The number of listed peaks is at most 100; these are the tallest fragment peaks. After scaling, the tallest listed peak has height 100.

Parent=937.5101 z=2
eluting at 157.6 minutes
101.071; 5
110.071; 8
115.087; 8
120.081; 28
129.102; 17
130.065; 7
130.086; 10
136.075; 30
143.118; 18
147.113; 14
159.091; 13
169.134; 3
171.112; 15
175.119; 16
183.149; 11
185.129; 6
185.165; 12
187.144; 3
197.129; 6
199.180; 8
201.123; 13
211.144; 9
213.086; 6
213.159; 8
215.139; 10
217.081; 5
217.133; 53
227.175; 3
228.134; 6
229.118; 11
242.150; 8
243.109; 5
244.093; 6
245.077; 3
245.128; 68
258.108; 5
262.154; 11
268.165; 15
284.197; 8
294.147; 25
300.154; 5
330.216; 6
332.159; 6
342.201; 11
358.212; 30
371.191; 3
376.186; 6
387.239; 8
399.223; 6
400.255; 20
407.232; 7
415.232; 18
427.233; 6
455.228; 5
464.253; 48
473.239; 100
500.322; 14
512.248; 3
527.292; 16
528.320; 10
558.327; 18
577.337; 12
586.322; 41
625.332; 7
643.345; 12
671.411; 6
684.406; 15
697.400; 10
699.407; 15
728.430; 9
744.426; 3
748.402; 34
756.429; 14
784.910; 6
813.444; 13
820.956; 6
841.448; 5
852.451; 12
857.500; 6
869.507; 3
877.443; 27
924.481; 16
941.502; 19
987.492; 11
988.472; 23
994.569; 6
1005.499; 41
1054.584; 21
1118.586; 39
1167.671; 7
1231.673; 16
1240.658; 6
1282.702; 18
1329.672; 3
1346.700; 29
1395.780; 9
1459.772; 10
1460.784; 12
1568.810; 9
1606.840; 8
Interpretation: GLPFLDLIQEGNIGLM[+15.9949]K
Confidence: confident, 99%
Chemical formula: C85H140N20O25S
Calculated monoisotopic mass: 1873.0019 Da
Mass error: +2.0 ppm
Matched intensity: 64%
Cleavages seen: 14 of 16
Neutral mass: 1873.006 Da
Stretches of unproven order: G1-L2, G11-N12
What each peak is:
- y1, 147.11
- y2, 294.15
- y3, 407.23
- y4, 464.25
- y5, 577.34
- y7, 748.40
- y8, 877.44
- y9, 1005.50
- y10, 1118.59
- y11, 1231.67
- y12, 1346.70
- y13, 1459.77
- y14, 1606.84
- y15(2+), 852.45
- b2, 171.11
- b3, 268.17
- b4, 415.23
- b5, 528.32
- b6, 643.35
- b7, 756.43
- b8, 869.51
- y1-H2O, 129.10
- y1-NH3, 130.09
- y4-CH4SO, 400.26
- y7-CH4SO, 684.41
- y8-CH4SO, 813.44
- y9-CH4SO, 941.50
- y9-H2O, 987.49
- y9-NH3, 988.47
- y10-CH4SO, 1054.58
- y11-CH4SO, 1167.67
- y12-CH4SO, 1282.70
- y12-NH3, 1329.67
- y13-CH4SO, 1395.78
- b6-H2O, 625.33
- a2, 143.12
- a4, 387.24
- a5, 500.32
- a7, 728.43
- int(IGL), 284.20
- int(LDL), 342.20
- int(LPF), 358.21
- int(IQE), 371.19
- int(FLD), 376.19
- int(PFLD), 473.24
- int(PFLDL), 586.32
- int(PFLDLI), 699.41
- Imm-Q, 101.07
- Imm-F, 120.08
- y13 M+1, 1460.78

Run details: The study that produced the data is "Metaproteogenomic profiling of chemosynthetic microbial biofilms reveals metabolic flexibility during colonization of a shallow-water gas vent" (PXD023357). Recorded for this sample: organism: microbial mat metagenome (Epsilon- and Gammaproteobacteria); material: filamentous microbial biofilm; setting: shallow-water marine gas vent, about 3 m depth; extract: total protein, Laemmli buffer and urea, in-gel trypsin digest; method: label-free nanoLC-MS/MS, C18, Q Exactive HF, data-dependent acquisition. Proteins were proteolysed with trypsin.